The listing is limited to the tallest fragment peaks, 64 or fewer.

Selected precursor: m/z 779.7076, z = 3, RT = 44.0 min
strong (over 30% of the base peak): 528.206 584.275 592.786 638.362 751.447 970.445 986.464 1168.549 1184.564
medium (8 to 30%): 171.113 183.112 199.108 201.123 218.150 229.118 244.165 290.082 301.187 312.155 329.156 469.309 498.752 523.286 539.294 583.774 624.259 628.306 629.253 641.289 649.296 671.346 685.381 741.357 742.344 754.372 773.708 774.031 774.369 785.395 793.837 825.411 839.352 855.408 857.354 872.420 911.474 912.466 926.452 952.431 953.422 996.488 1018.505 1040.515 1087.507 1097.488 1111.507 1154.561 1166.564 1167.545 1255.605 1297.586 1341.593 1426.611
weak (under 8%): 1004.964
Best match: DGRPIVIC[Carbamidomethyl]EEGDDETKSFAAK [0.99]
Modifications: carbamidomethylation on C8 | Monoisotopic mass: 2336.0954 Da | Mass error: +2.4 ppm | Matched intensity: 36% | Cleavages seen: 12 of 20 | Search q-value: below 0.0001 | Organism: Nasonia vitripennis | Measured neutral mass: 2336.101 Da
Interpreted peaks: 201.123 is y2-NH3+, 218.150 is y2+, 329.156 is b3+, 498.752 is y9++, 523.286 is y5+, 539.294 is b5+, 638.362 is b6+, 649.296 is y12++, 741.357 is y20+++, 751.447 is b7+, 773.708 is precursor-H2O+++, 774.031 is precursor-NH3+++, 774.369 is precursor-NH3+++ isotope, 793.837 is y14++, 911.474 is b8+, 996.488 is y9+, 1004.964 is y18++, 1040.515 is b9+, 1111.507 is y10+, 1168.549 is y11+, 1297.586 is y12+, 1341.593 is b12+, 1426.611 is y13+

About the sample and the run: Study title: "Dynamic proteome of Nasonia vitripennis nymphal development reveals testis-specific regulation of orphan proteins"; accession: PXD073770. This one is from Nasonia vitripennis. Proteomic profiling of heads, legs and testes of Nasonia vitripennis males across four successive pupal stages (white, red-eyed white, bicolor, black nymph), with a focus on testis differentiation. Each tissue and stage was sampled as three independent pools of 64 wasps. Protease for the digest: trypsin. Spectra were acquired on Q Exactive HF.